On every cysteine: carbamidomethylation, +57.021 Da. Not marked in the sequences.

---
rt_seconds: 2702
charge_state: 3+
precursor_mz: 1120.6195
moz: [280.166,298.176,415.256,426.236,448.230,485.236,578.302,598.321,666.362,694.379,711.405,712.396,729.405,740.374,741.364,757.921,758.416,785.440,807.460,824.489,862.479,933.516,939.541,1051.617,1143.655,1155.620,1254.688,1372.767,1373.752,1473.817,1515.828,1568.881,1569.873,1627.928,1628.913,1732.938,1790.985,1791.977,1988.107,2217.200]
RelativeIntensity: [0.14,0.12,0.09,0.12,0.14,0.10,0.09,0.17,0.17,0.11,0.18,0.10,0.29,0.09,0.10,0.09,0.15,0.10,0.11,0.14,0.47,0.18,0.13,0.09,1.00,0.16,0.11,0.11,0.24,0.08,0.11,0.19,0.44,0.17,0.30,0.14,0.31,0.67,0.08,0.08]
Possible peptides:
- LLNQELLLNPTHQIYPVTQ[Deamidated]PLAPVHNPISV, strong, 85%
Elemental formula: C155H247N39O44 | Theoretical neutral mass: 3358.8289 Da | Error: +2.3 ppm | Explained intensity: 77% | Bonds covered: 13 of 29 | From protein: Beta-casein (CSN2, P05814) | Protein positions: 197-226 | Organism: Homo sapiens | Measured neutral mass: 3358.837 Da
Interpreted peaks:
  280.166 int PVT-H2O
  298.176 int PVT
  415.256 y4
  426.236 int LNPT
  448.230 int PVHN
  485.236 int LNQE
  598.321 b5
  666.362 y6
  694.379 b6-NH3
  711.405 b6
  740.374 int PTHQIY
  757.921 b13^2
  785.440 y15^2
  807.460 b7-NH3
  824.489 b7
  862.479 y8
  933.516 y9
  1051.617 b9
  1143.655 y11
  1254.688 y12-H2O
  1372.767 y25-H2O^2
  1373.752 y13
  1569.873 y15
  1627.928 b14
  1732.938 y16
  1790.985 b15
  1791.977 b15 13C
  2217.200 b19

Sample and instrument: The sample was obtained from Homo sapiens. Recorded for this sample: material: breast milk. Which fragmentation method? HCD.